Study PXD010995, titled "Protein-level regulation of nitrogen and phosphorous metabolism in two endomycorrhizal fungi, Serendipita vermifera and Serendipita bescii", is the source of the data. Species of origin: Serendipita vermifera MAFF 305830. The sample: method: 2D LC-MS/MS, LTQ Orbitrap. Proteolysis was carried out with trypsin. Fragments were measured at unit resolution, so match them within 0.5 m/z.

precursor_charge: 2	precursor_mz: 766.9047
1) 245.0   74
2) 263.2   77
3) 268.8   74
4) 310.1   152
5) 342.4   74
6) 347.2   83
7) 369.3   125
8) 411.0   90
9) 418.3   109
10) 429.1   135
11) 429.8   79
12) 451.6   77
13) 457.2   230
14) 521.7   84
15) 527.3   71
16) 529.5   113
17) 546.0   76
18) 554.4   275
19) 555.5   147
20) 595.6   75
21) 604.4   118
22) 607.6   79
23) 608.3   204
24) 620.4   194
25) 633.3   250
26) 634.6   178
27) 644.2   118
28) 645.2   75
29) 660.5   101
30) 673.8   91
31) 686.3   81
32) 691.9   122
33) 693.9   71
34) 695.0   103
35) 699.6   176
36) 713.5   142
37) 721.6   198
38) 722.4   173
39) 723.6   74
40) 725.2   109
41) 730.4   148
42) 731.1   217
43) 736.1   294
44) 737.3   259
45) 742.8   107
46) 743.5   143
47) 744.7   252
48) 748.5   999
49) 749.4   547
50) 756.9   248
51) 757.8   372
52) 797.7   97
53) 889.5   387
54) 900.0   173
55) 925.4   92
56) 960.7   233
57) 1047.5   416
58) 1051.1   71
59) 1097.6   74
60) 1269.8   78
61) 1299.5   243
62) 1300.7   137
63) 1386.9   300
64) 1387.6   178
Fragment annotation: 347.2 (y3), 418.3 (y4), 633.3 (y6), 889.5 (y9), 960.7 (y10), 1047.5 (y11), 644.2 (b7), 1299.5 (b14), 1386.9 (b15), 686.3 (y7-H2O), 743.5 (y8-H2O), 369.3 (b4-H2O), 1097.6 (b12-H2O), 757.8 (parent-H2O 2+)
Best candidate: SIDAVSAQGASQALSK [0.99]
Mods: none; Theoretical neutral mass: 1531.7842 Da; Precursor mass error: +6.9 ppm; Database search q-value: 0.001; Protein: Cytochrome b-c1 complex subunit 2, mitochondrial (M408DRAFT_331725, A0A0C2WDA5); Residues: 391-406; Residues the ladder does not order: S1-V5, Q8-A10, S11-Q12